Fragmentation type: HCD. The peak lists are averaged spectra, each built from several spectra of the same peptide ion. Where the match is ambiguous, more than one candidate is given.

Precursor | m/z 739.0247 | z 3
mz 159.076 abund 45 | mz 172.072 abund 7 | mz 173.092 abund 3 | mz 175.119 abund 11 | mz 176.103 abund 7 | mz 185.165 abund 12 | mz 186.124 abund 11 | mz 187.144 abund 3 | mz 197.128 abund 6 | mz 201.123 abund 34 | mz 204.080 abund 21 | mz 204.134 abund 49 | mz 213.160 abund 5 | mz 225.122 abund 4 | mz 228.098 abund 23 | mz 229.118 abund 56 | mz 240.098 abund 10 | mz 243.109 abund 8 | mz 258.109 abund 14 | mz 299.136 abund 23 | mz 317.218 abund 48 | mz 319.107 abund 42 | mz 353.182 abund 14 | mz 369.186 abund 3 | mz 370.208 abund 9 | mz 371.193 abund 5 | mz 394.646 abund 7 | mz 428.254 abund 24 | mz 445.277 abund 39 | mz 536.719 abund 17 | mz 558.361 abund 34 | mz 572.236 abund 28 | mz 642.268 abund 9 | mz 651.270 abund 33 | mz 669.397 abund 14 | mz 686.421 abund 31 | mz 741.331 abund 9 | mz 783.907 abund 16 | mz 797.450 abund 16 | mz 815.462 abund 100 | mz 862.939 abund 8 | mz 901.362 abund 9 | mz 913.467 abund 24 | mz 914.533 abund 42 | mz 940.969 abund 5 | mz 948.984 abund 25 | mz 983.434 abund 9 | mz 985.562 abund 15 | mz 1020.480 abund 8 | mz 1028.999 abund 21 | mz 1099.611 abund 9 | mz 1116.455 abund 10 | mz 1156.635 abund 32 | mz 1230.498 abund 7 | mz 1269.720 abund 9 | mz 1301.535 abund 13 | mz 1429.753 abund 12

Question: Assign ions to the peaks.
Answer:
y2	204.134
y3	317.218
y4	445.277
y5	558.361
y6	686.421
y7	815.462
y8	914.533
y9	985.562
y10	1099.611
y11	1156.635
y12	1269.720
y13	1429.753
y14++	783.907
y16++	862.939
y17++	913.467
y18++	948.984
y19++	1028.999
b2	159.076
b3	319.107
b11	1116.455
b12	1230.498
b13	1301.535
b13++	651.270
y2-H2O	186.124
y4-NH3	428.254
y6-NH3	669.397
y7-H2O	797.450
y19-NH3++	1020.480
b13-H2O++	642.268
int GN	172.072
int AT	173.092
int VE-CO	201.123
int VE	229.118
int EQ-H2O	240.098
int GNA	243.109
int EQ	258.109
int EQI-H2O	353.182
int QIQ	370.208
int EQI	371.193

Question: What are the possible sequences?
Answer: SAC(+57.02)ATSAHC(+57.02)IGNAVEQIQLGK
Probability: 0.99
Runners-up: none in contention

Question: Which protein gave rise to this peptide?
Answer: 3-oxoacyl-[acyl-carrier-protein] synthase 1 (fabB, P0A953), residues 161 to 181.

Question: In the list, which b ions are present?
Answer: b2, b3, b11, b12 and b13.